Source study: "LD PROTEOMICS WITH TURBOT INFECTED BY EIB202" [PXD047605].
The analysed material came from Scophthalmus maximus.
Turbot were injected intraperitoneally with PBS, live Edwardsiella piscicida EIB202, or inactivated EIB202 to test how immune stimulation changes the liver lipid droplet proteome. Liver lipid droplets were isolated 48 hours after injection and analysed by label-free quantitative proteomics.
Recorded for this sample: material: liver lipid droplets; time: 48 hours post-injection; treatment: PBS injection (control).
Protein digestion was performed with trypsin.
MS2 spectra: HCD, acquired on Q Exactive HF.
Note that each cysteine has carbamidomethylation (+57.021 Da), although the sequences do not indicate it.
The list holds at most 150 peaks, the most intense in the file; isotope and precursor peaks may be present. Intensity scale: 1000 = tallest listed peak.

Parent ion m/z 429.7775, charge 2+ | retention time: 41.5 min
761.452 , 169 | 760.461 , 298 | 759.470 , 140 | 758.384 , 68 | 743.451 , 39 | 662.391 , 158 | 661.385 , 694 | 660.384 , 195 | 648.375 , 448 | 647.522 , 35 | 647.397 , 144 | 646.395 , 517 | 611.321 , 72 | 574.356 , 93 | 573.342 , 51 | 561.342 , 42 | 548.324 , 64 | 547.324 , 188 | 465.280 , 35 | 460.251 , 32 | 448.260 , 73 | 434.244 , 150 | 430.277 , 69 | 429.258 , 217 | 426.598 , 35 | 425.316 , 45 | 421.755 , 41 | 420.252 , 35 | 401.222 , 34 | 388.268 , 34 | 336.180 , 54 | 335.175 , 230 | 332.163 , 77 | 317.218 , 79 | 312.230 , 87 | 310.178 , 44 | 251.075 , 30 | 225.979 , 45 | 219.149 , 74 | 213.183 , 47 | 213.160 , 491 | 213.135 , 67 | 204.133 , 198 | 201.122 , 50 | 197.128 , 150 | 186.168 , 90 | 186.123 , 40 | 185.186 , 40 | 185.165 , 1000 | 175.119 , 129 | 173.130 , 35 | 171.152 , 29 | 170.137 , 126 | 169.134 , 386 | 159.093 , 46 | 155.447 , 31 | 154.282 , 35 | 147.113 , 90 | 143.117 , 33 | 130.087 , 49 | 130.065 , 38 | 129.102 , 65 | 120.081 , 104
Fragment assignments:
* 147.113 = y1 +K
* 204.133 = y2 +G
* 335.175 = y3 +M
* 434.244 = y4 +V
* 547.324 = y5 +L
* 646.395 = y6 +V
* 759.470 = y7 +L
* 213.160 = b2 +VL
* 312.230 = b3 +V
* 425.316 = b4 +L
* 129.102 = y1-H2O
* 130.087 = y1-NH3
* 186.123 = y2-H2O
* 185.165 = a2
* 401.222 = int LVMG
* 186.168 = a2 M+1
* 336.180 = y3 M+1
* 548.324 = y5 M+1
* 647.397 = y6 M+1
Suggested sequence: VLVLVMGK - 0.99
PTMs: none | Theoretical neutral mass: 857.5408 Da | Order taken from the database: none